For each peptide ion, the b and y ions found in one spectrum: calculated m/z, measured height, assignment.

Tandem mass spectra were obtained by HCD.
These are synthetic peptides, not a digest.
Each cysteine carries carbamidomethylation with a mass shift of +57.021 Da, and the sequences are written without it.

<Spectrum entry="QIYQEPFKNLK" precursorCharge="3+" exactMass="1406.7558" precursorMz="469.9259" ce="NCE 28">
<mass_to_charge>147.113 242.150 260.197 373.732 374.240 405.213 438.253 502.282 583.814 631.332 640.356 649.403 746.456 875.499</mass_to_charge>
<RelativeIntensity>16 2 3 30 17 3 6 20 100 2 7 11 52 17</RelativeIntensity>
<ann>"y1" "b2" "y2" "y6++" "y3" "b3" "y7++" "y8++" "y9++" "b10++" "y10++" "y5" "y6" "y7"</ann>
</Spectrum>

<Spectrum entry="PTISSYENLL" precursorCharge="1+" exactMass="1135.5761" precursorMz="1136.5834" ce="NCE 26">
<mass_to_charge>199.108 312.192 399.224 486.256 649.319 651.335 738.367 778.362 825.399 892.405 1005.489</mass_to_charge>
<RelativeIntensity>2 7 13 7 19 6 3 39 6 46 100</RelativeIntensity>
<ann>"b2" "b3" "b4" "b5" "b6" "y5" "y6" "b7" "y7" "b8" "b9"</ann>
</Spectrum>

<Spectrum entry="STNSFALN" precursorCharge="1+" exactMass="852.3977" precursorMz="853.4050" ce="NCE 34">
<mass_to_charge>133.061 189.087 246.145 303.130 317.182 390.162 537.230 608.267</mass_to_charge>
<RelativeIntensity>48 56 64 74 20 100 26 58</RelativeIntensity>
<ann>"y1" "b2" "y2" "b3" "y3" "b4" "b5" "b6"</ann>
</Spectrum>

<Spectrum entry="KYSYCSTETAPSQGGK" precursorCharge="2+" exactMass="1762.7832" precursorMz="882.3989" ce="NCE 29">
<mass_to_charge>147.113 204.134 261.156 292.166 379.198 389.214 476.246 542.261 573.299 644.336 702.292 745.384 789.324 818.351 874.427 890.371 975.474 1019.414 1062.506 1120.462 1191.499 1222.537 1288.551 1375.583 1385.600 1472.632 1503.642 1560.663 1635.696</mass_to_charge>
<RelativeIntensity>5 8 25 16 7 7 8 10 100 25 6 21 4 5 16 3 15 12 30 12 43 27 2 5 14 27 6 1 12</RelativeIntensity>
<ann>"y1" "y2" "y3" "b2" "b3" "y4" "y5" "b4" "y6" "y7" "b5" "y8" "b6" "y15++" "y9" "b7" "y10" "b8" "y11" "b9" "b10" "y12" "b11" "b12" "y13" "y14" "b13" "b14" "y15"</ann>
</Spectrum>

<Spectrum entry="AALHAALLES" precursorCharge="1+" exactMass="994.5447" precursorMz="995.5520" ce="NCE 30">
<mass_to_charge>256.166 393.224 464.262 535.299 648.383 740.394 761.467 853.478 890.509</mass_to_charge>
<RelativeIntensity>4 56 73 100 90 9 40 2 26</RelativeIntensity>
<ann>"b3" "b4" "b5" "b6" "b7" "y7" "b8" "y8" "b9"</ann>
</Spectrum>

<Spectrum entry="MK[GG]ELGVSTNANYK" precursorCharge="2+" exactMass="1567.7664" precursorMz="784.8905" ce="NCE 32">
<mass_to_charge>147.113 310.176 374.186 424.219 495.256 503.228 609.299 616.312 673.334 710.347 719.370 772.402 797.379 896.447 953.469 1066.553 1195.595</mass_to_charge>
<RelativeIntensity>12 19 32 23 20 51 16 16 8 16 7 16 69 19 100 61 72</RelativeIntensity>
<ann>"y1" "y2" "b2" "y3" "y4" "b3" "y5" "b4" "b5" "y6" "y12++" "b6" "y7" "y8" "y9" "y10" "y11"</ann>
</Spectrum>

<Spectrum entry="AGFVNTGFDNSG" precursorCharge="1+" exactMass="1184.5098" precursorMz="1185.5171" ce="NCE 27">
<mass_to_charge>276.134 277.114 375.203 392.141 489.246 539.210 590.293 596.231 647.315 697.279 811.322 909.410 910.390 1023.453 1057.458 1110.485</mass_to_charge>
<RelativeIntensity>38 7 20 9 19 12 52 29 19 100 82 40 18 24 10 34</RelativeIntensity>
<ann>"b3" "y3" "b4" "y4" "b5" "y5" "b6" "y6" "b7" "y7" "y8" "b9" "y9" "b10" "y10" "b11"</ann>
</Spectrum>

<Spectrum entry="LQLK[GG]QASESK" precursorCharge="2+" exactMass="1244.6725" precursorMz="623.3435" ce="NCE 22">
<mass_to_charge>147.113 234.145 242.150 355.234 363.187 450.219 502.772 521.257 566.801 597.372 649.315 725.430 796.468 891.453 1004.537 1012.542</mass_to_charge>
<RelativeIntensity>7 26 69 13 6 17 36 20 35 15 32 8 19 45 100 19</RelativeIntensity>
<ann>"y1" "y2" "b2" "b3" "y3" "y4" "y8++" "y5" "y9++" "b4" "y6" "b5" "b6" "y7" "y8" "b8"</ann>
</Spectrum>

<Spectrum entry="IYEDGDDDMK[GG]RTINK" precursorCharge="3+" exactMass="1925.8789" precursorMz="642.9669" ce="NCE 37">
<mass_to_charge>147.113 261.156 277.155 475.287 560.301 617.814 631.389 675.328 703.838 761.352 825.873 873.526 907.405 1004.567 1119.594 1234.621 1406.669</mass_to_charge>
<RelativeIntensity>62 100 29 15 14 28 47 11 60 39 31 32 28 46 31 24 18</RelativeIntensity>
<ann>"y1" "y2" "b2" "y4" "y8++" "y9++" "y5" "y10++" "y11++" "y12++" "y13++" "y6" "y14++" "y7" "y8" "y9" "y11"</ann>
</Spectrum>